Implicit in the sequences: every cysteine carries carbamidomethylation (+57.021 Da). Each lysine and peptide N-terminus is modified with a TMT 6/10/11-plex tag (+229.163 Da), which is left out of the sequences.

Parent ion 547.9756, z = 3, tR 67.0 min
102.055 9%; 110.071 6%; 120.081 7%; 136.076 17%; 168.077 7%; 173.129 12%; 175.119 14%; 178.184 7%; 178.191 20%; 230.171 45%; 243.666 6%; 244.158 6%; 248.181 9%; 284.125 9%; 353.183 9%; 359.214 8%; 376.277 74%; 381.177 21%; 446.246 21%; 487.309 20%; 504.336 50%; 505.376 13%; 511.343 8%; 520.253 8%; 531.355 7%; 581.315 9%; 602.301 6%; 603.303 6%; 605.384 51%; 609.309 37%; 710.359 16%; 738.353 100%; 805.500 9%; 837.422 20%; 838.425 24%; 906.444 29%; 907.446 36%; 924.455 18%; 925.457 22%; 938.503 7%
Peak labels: {"y1": 376.277, "y2": 504.336, "y3": 605.384, "y5": 805.500, "b1": 359.214, "b2": 446.246, "b3": 609.309, "b4": 738.353, "b5": 837.422, "b6": 924.455, "y2-NH3": 487.309, "y2-NH3++": 244.158, "b6-H2O": 906.444, "a3": 581.315, "a4": 710.359, "immonium E": 102.055, "immonium Y": 136.076, "whole tag": 230.171, "b6 isotope": 925.457}
Proposed sequence: ESYEVSLTQK (prob. 0.99)
PTMs: only the fixed ones
Elemental formula: C67[13C]8H122N14[15N]2O24
Intensity explained: 70%
Bonds covered: 9 of 9
From protein: OCIA domain-containing protein 1 (OCIAD1, Q9NX40)
Order not fixed by the main ion series: none

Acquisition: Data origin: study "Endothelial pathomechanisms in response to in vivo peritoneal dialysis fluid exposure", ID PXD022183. Sample species: Homo sapiens. Proteolytic enzyme: trypsin. For these measurements the instrument was Q Exactive and fragmentation was done by HCD.